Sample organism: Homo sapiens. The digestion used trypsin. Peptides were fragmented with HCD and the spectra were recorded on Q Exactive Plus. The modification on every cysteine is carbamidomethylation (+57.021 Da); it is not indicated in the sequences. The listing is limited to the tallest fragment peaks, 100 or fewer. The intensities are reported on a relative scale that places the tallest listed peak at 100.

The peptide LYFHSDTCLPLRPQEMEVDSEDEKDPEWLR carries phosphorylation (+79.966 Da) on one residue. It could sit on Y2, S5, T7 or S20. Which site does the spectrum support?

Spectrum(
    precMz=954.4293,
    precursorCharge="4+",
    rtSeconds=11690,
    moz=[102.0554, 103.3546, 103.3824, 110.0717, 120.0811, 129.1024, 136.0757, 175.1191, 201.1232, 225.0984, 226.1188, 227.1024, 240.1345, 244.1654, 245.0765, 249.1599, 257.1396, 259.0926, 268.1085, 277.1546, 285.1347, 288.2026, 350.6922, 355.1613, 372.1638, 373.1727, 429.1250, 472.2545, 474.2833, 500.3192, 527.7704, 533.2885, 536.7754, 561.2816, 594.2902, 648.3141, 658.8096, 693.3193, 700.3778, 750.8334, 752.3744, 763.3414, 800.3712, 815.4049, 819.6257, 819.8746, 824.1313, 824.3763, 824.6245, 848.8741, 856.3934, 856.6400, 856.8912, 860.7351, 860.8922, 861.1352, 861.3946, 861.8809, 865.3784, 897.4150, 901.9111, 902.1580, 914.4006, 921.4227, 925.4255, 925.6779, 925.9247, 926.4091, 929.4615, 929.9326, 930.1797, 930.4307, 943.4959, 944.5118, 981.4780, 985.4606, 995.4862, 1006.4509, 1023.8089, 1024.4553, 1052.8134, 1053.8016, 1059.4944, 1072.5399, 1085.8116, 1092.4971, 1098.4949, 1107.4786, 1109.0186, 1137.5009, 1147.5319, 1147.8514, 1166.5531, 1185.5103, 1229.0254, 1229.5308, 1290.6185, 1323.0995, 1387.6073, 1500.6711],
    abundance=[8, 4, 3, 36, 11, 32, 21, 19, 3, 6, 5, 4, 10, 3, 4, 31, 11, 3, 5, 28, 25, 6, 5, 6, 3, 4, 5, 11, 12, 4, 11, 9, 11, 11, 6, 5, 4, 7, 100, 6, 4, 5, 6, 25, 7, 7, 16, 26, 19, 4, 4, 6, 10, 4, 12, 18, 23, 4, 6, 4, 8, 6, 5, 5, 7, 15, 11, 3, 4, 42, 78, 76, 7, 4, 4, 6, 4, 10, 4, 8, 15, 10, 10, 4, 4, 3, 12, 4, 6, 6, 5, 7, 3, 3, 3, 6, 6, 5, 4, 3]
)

The modified site is S20, giving LYFHSDTCLPLRPQEMEVDS(+79.97)EDEKDPEWLR. b17++ at 1059.4944, b18++ at 1109.0186 and b9 at 1137.5009 can be explained by S20 but not by T7. It is S20, and not S5, that fits b17++ at 1059.4944, b18++ at 1109.0186 and b9 at 1137.5009. Fits S20, not Y2: b2 at 277.1546, b4 at 561.2816 and b17++ at 1059.4944.

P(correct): 99%
Peak labels: 175.12 (y1); 288.20 (y2); 474.28 (y3); 700.38 (y5); 350.69 (y5++); 815.40 (y6); 943.50 (y7); 472.25 (y7++); 1072.54 (y8); 536.78 (y8++); 594.29 (y9++); 658.81 (y10++); 277.15 (b2); 561.28 (b4); 648.31 (b5); 763.34 (b6); 1137.50 (b9); 752.37 (b12++); 1059.49 (b17++); 1109.02 (b18++); 527.77 (y8-H2O++); 693.32 (y11-H3PO4++); 750.83 (y12-H3PO4++); 800.37 (y13-H3PO4++); 1107.48 (y18-H3PO4++); 373.17 (b6-H2O++); 1387.61 (b23-H3PO4++); 249.16 (a2); 533.29 (a4); 929.93 (p-H3PO4++++); 225.10 (HS internal); 226.12 (PQ internal); 227.10 (PE internal); 245.08 (ED internal); 257.14 (FH-CO internal); 285.13 (FH internal); 355.16 (PQE internal); 372.16 (FHS internal); 102.06 (imm. E); 110.07 (imm. H); 120.08 (imm. F); 136.08 (imm. Y); 930.18 (p-H3PO4++++ 13C); 930.43 (p-H3PO4++++ 13C2)